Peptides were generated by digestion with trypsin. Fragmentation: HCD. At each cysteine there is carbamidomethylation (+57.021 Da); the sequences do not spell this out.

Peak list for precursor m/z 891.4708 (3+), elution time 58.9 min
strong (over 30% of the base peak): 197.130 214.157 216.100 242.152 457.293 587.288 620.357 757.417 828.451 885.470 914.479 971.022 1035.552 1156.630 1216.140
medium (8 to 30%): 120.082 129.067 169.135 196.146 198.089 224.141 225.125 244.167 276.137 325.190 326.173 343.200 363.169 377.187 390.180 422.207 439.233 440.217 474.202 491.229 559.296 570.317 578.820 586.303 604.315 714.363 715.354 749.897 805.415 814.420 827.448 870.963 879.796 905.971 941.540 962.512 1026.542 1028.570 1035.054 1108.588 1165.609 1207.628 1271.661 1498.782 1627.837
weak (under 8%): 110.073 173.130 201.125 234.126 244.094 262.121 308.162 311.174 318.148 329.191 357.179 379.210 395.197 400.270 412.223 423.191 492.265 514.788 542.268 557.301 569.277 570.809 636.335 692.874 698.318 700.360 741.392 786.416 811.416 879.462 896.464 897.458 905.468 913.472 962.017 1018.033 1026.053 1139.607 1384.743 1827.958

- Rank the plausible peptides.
  QITNFQLSIENLDQSLAHYGRPK 99%

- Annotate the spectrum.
  244.167 y2 | 400.270 y3 | 457.293 y4 | 620.357 y5 | 757.417 y6 | 379.210 y6²⁺ | 828.451 y7 | 941.540 y8 | 1028.570 y9 | 514.788 y9²⁺ | 1156.630 y10 | 578.820 y10²⁺ | 1271.661 y11 | 636.335 y11²⁺ | 1384.743 y12 | 692.874 y12²⁺ | 1498.782 y13 | 749.897 y13²⁺ | 1627.837 y14 | 814.420 y14²⁺ | 870.963 y15²⁺ | 1827.958 y16 | 914.479 y16²⁺ | 971.022 y17²⁺ | 1035.054 y18²⁺ | 1108.588 y19²⁺ | 1165.609 y20²⁺ | 1216.140 y21²⁺ | 242.152 b2 | 343.200 b3 | 604.315 b5 | 1139.607 y10-NH3 | 741.392 y13-NH3²⁺ | 805.415 y14-H2O²⁺ | 905.468 y16-H2O²⁺ | 905.971 y16-NH3²⁺ | 962.017 y17-H2O²⁺ | 962.512 y17-NH3²⁺ | 1026.053 y18-H2O²⁺ | 1026.542 y18-NH3²⁺ | 1207.628 y21-NH3²⁺ | 224.141 b2-H2O | 225.125 b2-NH3 | 325.190 b3-H2O | 326.173 b3-NH3 | 439.233 b4-H2O | 440.217 b4-NH3 | 586.303 b5-H2O | 587.288 b5-NH3 | 714.363 b6-H2O | 715.354 b6-NH3 | 827.448 b7-H2O | 1018.033 b18-H2O²⁺ | 214.157 a2 | 885.470 p-H2O³⁺ | 173.130 internal LS-CO | 198.089 internal TN-H2O | 201.125 internal LS | 216.100 internal TN | 234.126 internal NF-CO | 244.094 internal EN | 262.121 internal NF | 276.137 internal FQ | 357.179 internal IEN | 363.169 internal TNF | 390.180 internal NFQ | 491.229 internal TNFQ | 110.073 immonium H | 120.082 immonium F | 1035.552 y18²⁺ M+1

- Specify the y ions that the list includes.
  y2, y3, y4, y5, y6, y7, y8, y9, y10, y11, y12, y13, y14, y15, y16, y17, y18, y19, y20 and y21.